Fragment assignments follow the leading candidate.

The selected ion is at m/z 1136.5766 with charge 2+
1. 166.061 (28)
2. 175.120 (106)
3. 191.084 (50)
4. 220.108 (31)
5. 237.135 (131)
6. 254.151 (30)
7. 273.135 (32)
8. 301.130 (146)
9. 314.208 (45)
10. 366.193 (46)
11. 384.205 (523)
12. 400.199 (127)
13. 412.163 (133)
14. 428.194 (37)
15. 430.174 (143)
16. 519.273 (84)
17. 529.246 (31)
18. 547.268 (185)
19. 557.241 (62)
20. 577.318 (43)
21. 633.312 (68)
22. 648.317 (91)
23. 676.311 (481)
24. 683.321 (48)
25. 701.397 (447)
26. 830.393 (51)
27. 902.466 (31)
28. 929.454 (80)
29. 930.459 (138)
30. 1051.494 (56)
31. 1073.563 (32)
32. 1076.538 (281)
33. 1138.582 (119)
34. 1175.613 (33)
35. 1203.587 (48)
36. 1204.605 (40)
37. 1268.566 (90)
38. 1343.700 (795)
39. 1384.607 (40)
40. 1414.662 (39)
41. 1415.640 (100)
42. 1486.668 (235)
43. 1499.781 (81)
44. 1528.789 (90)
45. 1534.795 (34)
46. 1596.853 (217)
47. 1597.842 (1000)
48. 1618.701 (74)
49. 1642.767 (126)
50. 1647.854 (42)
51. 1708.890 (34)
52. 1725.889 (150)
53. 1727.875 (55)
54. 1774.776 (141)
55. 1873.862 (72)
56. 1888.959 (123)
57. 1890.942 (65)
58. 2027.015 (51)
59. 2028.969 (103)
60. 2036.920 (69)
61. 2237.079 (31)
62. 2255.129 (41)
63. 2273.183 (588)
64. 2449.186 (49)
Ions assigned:
175.120,y(1)
237.135,internal VH
254.151,internal PGV
273.135,internal HY-28
301.130,internal HY
366.193,b(3)-18
384.205,b(3)
400.199,internal VHY
412.163,internal HYE-18
430.174,internal HYE
519.273,a(4)
529.246,internal VHYE
547.268,b(4)
648.317,a(5)
676.311,b(5)
701.397,y(7)
830.393,b(7)
929.454,b(8)
1076.538,y(10)
1175.613,y(11)
1343.700,y(13)
1499.781,y(15)
1596.853,y(16)
1725.889,y(17)
1888.959,y(18)
Peptide candidates:
1) FVHYEPGVPAVPYDGTGPLTR: confident
Theoretical neutral mass: 2271.1324 Da
Precursor mass error: +2.7 ppm
Backbone bonds with an ion: 10 of 20
Protein match: Linear gramicidin synthase subunit D (lgrD5, A0ABY3YZT7)
Species: Streptomyces rimosus
Measured neutral mass: 2271.139 Da
Order not fixed by the main ion series: F1-H3, P9-A10, P12-D14, G15-T20

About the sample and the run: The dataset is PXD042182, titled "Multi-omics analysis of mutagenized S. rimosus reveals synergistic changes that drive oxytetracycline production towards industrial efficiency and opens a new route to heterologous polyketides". Taxon: Streptomyces rimosus subsp. rimosus. Experimental condition: material: cells. enzyme=trypsin. The spectra were recorded on Q Exactive HF. Note that fragments of known charge are reported as if singly charged.